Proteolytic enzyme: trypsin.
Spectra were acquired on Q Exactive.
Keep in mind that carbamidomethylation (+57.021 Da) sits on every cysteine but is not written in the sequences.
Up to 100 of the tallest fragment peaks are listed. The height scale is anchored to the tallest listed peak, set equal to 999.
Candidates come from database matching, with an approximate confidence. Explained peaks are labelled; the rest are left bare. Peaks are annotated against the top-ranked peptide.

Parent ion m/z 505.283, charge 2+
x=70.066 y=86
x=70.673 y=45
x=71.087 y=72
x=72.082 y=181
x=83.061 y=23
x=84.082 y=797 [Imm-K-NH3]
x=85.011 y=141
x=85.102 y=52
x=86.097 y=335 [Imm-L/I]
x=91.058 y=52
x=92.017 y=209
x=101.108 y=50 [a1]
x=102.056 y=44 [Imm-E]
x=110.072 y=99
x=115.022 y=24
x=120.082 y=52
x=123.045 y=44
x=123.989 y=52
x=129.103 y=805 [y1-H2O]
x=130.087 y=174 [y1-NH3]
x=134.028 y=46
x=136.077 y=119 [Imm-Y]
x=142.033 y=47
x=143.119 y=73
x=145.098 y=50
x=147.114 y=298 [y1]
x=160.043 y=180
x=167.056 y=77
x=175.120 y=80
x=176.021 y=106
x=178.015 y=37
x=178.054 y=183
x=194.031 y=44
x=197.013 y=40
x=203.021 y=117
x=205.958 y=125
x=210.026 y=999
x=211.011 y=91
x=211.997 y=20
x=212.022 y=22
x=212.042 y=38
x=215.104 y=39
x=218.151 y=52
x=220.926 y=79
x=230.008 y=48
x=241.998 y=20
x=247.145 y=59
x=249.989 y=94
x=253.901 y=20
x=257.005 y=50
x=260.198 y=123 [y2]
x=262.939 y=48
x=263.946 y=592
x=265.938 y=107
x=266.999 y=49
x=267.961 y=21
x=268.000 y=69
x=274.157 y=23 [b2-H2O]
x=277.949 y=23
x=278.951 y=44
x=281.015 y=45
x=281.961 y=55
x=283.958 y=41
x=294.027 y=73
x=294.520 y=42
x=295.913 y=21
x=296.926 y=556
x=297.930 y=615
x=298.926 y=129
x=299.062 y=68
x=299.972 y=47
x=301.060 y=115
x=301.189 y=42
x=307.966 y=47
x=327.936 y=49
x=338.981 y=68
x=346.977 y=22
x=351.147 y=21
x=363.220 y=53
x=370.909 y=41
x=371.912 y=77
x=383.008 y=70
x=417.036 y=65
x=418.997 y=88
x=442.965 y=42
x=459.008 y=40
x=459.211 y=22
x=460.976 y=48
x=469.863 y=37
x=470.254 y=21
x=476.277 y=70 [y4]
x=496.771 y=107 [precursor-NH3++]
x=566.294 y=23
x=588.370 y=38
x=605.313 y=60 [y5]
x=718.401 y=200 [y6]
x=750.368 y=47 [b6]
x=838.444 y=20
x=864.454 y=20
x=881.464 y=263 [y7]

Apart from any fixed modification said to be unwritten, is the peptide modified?
None to report.

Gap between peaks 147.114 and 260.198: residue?
Difference 113.084, in line with leucine or isoleucine (L/I) (residue mass 113.084).

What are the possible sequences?
KYLESELK
Conf.: 99%

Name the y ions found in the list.
y1, y2, y4, y5, y6 and y7.

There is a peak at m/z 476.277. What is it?
m/z 476.277 is assigned as y4, that is, the last 4 residues (SELK), charge 1+.

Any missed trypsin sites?
Count: 1. Location: after K1.

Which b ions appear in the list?
b6.